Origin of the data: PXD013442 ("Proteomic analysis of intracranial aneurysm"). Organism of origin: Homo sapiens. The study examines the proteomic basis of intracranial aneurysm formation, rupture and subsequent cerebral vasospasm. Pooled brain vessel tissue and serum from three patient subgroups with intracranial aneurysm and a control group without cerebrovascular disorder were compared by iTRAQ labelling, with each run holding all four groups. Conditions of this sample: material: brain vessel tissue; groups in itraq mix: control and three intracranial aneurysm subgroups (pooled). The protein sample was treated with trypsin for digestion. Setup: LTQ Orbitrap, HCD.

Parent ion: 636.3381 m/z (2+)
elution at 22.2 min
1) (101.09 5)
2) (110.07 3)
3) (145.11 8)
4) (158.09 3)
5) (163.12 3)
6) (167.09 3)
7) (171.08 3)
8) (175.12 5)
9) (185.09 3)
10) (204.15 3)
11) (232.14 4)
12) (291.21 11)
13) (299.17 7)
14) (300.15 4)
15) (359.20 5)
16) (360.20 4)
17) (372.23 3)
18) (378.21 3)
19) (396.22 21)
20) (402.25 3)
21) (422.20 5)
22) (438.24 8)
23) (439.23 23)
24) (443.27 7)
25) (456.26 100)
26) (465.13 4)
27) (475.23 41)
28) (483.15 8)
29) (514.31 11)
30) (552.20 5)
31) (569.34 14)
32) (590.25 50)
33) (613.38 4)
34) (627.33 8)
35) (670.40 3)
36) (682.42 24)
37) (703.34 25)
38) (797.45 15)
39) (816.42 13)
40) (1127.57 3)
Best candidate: [+144.1021]-SQDDIIPPSR
Est. probability: 99%
Modified residues: an iTRAQ 4-plex tag on the N-terminus
Monoisotopic mass: 1270.6639 Da
Precursor error: -1.8 ppm
Intensity explained: 75%
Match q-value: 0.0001
From protein: Collagen alpha-1(XIV) chain (COL14A1, Q05707)
Taxon: Homo sapiens
Interpreted peaks: y1 = 175.12, y3 = 359.20, y4 = 456.26, y5 = 569.34, y6 = 682.42, y7 = 797.45, b1 = 232.14, b2 = 360.20, b3 = 475.23, b4 = 590.25, b5 = 703.34, b6 = 816.42, y1-NH3 = 158.09, y4-H2O = 438.24, y4-NH3 = 439.23, a1 = 204.15, precursor-H2O++ = 627.33, int(PS) = 185.09, whole tag = 145.11